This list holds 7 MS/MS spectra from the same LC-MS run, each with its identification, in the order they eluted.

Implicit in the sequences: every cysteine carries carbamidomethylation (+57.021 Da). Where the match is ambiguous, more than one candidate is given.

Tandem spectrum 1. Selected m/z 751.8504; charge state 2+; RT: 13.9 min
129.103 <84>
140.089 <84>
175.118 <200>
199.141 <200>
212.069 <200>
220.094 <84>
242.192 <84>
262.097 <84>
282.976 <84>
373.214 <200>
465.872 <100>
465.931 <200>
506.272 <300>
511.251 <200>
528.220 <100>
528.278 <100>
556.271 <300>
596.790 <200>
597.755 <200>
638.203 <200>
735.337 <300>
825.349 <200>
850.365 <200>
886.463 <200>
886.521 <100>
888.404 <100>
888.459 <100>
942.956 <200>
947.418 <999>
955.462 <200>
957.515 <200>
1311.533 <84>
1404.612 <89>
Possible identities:
- VVENNPDGGDPFSR (high, 90%)
Matched intensity: 43%
Backbone bonds with an ion: 6 of 13
Marked peaks: y1 = 175.118, b2 = 199.141, y4 = 506.272, a5 = 528.278, b5 = 556.271, y7 = 735.337, y8 = 850.365, y9 = 947.418, b13-NH3 = 1311.533

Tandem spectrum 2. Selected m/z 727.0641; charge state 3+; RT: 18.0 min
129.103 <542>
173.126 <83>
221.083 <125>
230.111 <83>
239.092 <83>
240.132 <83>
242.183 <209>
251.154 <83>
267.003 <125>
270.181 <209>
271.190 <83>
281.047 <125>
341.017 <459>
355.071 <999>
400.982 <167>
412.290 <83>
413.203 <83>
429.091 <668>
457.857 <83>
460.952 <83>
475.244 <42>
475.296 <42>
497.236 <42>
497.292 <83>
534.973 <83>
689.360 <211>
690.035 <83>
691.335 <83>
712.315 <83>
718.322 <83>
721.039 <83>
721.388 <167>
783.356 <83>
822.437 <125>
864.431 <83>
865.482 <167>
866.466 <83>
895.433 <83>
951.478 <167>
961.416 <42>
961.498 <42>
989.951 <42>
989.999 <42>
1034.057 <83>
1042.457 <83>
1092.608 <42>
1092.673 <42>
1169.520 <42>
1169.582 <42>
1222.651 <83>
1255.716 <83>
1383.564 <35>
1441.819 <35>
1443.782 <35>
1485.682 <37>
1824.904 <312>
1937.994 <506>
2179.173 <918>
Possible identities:
- IKLGPNDGEYVKGGLYTQVK (high, 90%)
Matched intensity: 35%
Backbone bonds with an ion: 8 of 19
Marked peaks: y1-H2O = 129.103, b2 = 242.183, b4 = 412.290, y4 = 475.296, y9++ = 497.292, y13++ = 721.388, y8 = 865.482, b11-NH3 = 1169.582, y11 = 1255.716, y17 = 1824.904, y18 = 1937.994, precursor = 2179.173

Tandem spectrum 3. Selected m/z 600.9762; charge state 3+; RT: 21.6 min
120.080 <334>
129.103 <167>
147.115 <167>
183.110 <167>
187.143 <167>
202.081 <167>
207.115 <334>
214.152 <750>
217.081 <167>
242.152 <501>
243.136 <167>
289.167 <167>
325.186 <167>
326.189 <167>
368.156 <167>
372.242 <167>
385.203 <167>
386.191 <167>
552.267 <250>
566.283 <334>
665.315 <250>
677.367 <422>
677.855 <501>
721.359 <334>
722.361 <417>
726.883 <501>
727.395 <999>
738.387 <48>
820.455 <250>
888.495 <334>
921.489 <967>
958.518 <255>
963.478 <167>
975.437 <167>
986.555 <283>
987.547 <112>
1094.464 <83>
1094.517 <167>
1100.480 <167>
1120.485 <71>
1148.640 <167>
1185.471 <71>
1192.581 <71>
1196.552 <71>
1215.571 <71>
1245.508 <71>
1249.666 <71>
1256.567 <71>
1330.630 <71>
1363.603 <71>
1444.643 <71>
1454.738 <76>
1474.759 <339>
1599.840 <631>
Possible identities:
- GGSFVTEHVGDNIEVLK (high, 90%)
Matched intensity: 20%
Backbone bonds with an ion: 5 of 16
Marked peaks: F immonium = 120.080, y1-H2O = 129.103, y1 = 147.115, b3 = 202.081, y12++ = 677.367, y13++ = 726.883, y9 = 986.555, y14 = 1599.840

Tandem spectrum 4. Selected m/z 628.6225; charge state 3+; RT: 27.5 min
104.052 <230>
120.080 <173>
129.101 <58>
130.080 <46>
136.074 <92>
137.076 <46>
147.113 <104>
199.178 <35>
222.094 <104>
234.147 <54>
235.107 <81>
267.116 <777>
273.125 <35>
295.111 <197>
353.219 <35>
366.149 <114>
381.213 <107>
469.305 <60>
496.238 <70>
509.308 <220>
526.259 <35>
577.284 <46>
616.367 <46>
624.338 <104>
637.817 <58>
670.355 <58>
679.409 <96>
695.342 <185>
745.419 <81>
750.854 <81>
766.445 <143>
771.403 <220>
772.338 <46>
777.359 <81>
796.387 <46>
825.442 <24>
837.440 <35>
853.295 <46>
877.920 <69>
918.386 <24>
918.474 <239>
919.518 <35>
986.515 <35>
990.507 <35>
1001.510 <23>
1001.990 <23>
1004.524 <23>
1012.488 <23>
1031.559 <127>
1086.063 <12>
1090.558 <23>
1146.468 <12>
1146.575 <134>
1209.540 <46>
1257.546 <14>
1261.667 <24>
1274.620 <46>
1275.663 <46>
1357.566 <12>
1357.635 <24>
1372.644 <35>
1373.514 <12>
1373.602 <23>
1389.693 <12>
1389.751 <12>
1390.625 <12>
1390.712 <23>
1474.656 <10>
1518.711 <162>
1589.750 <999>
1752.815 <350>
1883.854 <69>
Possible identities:
- MYAEDQDLFFKDFSK (very high, 99%)
Matched intensity: 71%
Backbone bonds with an ion: 14 of 14
Marked peaks: M immonium = 104.052, F immonium = 120.080, y1-H2O = 129.101, Y immonium = 136.074, y1 = 147.113, y2 = 234.147, YA internal = 235.107, a2 = 267.116, b2 = 295.111, b3 = 366.149, y3 = 381.213, y4 = 496.238, y5 = 624.338, y10++ = 637.817, y11++ = 695.342, y12-H2O++ = 750.854, y6 = 771.403, b7 = 853.295, y7 = 918.474, y8 = 1031.559, y9 = 1146.575, y11-NH3 = 1372.644, y12 = 1518.711, y13 = 1589.750, y14 = 1752.815, precursor = 1883.854

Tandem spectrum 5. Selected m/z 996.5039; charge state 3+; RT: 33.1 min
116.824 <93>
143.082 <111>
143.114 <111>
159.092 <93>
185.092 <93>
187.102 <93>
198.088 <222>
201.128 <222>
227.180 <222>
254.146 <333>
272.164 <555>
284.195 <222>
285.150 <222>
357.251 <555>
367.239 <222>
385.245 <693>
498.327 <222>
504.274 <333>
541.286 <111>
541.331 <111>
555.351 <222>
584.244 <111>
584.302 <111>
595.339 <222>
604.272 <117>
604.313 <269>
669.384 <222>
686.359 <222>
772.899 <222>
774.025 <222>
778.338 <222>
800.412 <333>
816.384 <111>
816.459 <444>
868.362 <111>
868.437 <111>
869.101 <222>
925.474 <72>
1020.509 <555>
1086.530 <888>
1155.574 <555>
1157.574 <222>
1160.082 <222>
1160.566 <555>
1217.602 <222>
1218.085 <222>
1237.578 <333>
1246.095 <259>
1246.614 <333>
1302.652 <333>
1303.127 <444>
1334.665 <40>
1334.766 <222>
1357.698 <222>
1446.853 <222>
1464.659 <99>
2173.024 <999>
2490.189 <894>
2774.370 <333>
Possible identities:
- ITGLLGNFPSLISESTSHNTAVEDESIR (high, 90%)
Matched intensity: 35%
Backbone bonds with an ion: 7 of 27
Marked peaks: b3-H2O = 254.146, b3 = 272.164, GLL internal = 284.195, a4 = 357.251, b4-H2O = 367.239, b4 = 385.245, b5 = 498.327, y4 = 504.274, b6 = 555.351, b7 = 669.384, b8 = 816.459, y20++ = 1086.530, y23 = 2490.189

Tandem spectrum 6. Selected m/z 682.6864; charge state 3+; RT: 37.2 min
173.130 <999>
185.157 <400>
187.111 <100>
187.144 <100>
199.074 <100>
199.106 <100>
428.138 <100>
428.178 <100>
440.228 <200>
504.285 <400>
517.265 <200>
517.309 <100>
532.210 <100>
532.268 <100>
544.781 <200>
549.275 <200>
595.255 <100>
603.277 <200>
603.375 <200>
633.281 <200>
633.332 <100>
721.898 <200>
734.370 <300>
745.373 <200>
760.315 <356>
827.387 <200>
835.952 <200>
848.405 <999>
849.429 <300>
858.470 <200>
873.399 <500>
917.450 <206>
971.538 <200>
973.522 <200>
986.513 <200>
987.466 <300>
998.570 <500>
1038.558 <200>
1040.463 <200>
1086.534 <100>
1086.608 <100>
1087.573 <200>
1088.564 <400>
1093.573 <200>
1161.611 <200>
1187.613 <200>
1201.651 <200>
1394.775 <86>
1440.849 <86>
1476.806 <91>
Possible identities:
- LVPDSTMVELINTELESR (high, 90%)
Matched intensity: 17%
Backbone bonds with an ion: 5 of 17
Marked peaks: y4 = 504.285, y5 = 633.332, y6 = 734.370, y7 = 848.405, y16++ = 917.450

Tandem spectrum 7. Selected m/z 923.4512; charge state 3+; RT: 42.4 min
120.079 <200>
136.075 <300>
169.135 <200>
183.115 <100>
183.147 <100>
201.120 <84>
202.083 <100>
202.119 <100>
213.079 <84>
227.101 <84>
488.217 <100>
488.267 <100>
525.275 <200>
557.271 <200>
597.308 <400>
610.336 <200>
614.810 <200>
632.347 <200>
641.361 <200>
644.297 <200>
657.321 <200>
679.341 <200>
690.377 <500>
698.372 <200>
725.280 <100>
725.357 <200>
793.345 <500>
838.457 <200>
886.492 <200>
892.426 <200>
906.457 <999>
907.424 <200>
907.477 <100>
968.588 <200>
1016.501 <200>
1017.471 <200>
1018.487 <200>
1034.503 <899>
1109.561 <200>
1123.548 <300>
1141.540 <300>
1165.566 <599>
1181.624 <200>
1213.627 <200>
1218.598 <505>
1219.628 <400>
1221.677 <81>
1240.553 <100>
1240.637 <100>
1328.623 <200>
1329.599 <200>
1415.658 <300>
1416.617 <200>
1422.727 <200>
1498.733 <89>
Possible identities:
- LAEPWQLSSEVLSYMQIDDSTDLK (high, 90%)
Matched intensity: 46%
Backbone bonds with an ion: 11 of 23
Marked peaks: Y immonium = 136.075, b5 = 597.308, b6 = 725.357, y7 = 793.345, b7 = 838.457, y8 = 906.457, b8-H2O = 907.477, y9-H2O = 1016.501, y9-NH3 = 1017.471, y9 = 1034.503, b10-H2O = 1123.548, b10 = 1141.540, y10 = 1165.566, b11 = 1240.637, y11 = 1328.623, y12 = 1415.658, b13-H2O = 1422.727

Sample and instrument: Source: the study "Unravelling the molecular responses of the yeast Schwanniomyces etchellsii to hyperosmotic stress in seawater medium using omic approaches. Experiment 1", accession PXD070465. Schwanniomyces etchellsii was grown in freshwater-based (YPD) or seawater-based (SW-YPD) medium and sampled at different growth stages. Proteomes were compared to find molecular features behind its halotolerance. The sample: organism: Schwanniomyces etchellsii; strain: CECT 11406; material: yeast cells. The sample was digested using trypsin. Run on TripleTOF 6600+.